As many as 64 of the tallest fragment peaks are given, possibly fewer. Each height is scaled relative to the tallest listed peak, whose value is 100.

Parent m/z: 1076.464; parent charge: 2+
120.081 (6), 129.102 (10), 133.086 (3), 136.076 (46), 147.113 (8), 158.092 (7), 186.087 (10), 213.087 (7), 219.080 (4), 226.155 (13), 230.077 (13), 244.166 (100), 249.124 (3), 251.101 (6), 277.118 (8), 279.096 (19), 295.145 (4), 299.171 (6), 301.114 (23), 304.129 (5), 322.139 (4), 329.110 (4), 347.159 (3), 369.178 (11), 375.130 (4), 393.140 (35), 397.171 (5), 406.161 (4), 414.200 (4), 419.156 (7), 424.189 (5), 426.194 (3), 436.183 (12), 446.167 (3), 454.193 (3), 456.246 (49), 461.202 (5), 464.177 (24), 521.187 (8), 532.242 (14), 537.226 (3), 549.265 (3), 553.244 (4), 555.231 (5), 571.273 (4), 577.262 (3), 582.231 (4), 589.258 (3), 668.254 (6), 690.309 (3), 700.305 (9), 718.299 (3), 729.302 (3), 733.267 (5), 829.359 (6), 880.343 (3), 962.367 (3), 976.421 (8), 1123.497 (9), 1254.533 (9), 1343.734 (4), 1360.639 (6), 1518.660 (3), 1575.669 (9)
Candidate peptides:
1. YDNALGTYMFFEEDPDPK 0.99
Calculated mass: 2150.9143 Da
Matched intensity: 82%
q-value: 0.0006
Protein: SFRICE_001622 (SFRICE_001622, A0A2H1VKC5)
Location: 54-71
Protein's organism: Spodoptera frugiperda
Precursor neutral mass: 2150.913 Da
Order taken from the database: Y1-D2, T7-Y8, P15-D16
Fragment annotation: 244.166 (y2), 456.246 (y4), 136.076 (Y immonium), 393.140 (b3), 464.177 (b4), 301.114 (int. DNA), 279.096 (b2), 226.155 (y2-H2O), 230.077 (int. DN), 436.183 (a4), 129.102 (y1-H2O), 186.087 (int. NA), 1575.669 (y13), 1123.497 (y9), 1254.533 (y10), 976.421 (y8), 147.113 (y1), 277.118 (int. FE), 521.187 (int. FEED), 213.087 (int. DP), 158.092 (int. NA-CO), 120.081 (F immonium), 829.359 (y7), 299.171 (int. NAL), 251.101 (a2), 304.129 (int. GTY-H2O), 555.231 (int. MFFE), 424.189 (int. FFE), 571.273 (y5), 406.161 (int. FEE), 295.145 (int. FF), 322.139 (int. GTY), 414.200 (int. DNAL), 553.244 (y9-H2O++), 375.130 (b3-H2O), 577.262 (b5), 549.265 (a5), 446.167 (b4-H2O), 1518.660 (y12), 718.299 (b7-NH3), 249.124 (int. FE-CO)

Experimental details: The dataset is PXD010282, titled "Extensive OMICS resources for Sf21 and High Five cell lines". The study covers Spodoptera frugiperda and Trichoplusia ni. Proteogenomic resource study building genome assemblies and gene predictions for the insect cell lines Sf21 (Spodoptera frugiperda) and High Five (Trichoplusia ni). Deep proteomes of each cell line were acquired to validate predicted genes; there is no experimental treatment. Protease for the digest: trypsin. Where isotope peaks gave a fragment's charge, it was converted to its singly charged m/z.